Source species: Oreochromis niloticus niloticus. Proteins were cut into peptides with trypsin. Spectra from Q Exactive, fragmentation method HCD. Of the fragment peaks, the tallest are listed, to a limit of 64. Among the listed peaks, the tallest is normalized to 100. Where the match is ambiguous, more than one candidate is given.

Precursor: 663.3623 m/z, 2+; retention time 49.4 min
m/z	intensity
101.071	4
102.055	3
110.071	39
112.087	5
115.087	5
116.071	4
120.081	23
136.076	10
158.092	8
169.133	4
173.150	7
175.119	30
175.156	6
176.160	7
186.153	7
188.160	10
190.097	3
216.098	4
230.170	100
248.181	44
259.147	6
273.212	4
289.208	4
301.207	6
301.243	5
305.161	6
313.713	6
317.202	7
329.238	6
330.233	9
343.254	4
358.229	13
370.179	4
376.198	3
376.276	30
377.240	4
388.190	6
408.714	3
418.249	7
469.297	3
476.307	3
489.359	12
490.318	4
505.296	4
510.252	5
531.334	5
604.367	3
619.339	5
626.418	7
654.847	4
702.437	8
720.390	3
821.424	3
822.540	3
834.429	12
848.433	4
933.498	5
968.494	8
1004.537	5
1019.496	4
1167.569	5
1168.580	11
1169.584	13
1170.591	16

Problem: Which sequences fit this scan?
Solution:
#1 [TMT6plex]-QFNTNVAFR (prob. 99%)

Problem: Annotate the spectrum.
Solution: 175.119: y(1); 821.424: y(7); 968.494: y(8); 358.229: b(1); 505.296: b(2); 619.339: b(3); 720.390: b(4); 834.429: b(5); 933.498: b(6); 1004.537: b(7); 158.092: y(1)-NH3; 305.161: y(2)-NH3; 376.198: y(3)-NH3; 330.233: a(1); 654.847: parent-NH3++; 101.071: immonium Q; 112.087: immonium R-NH3; 120.081: immonium F; 230.170: cleaved tag

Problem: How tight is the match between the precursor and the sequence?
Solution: With a calculated m/z of 663.3618, the error comes to +0.7 ppm.

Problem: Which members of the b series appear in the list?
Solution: b1, b2, b3, b4, b5, b6 and b7.

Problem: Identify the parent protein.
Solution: Biotinidase (BTD, A0A669BZZ3), residues 233 to 241.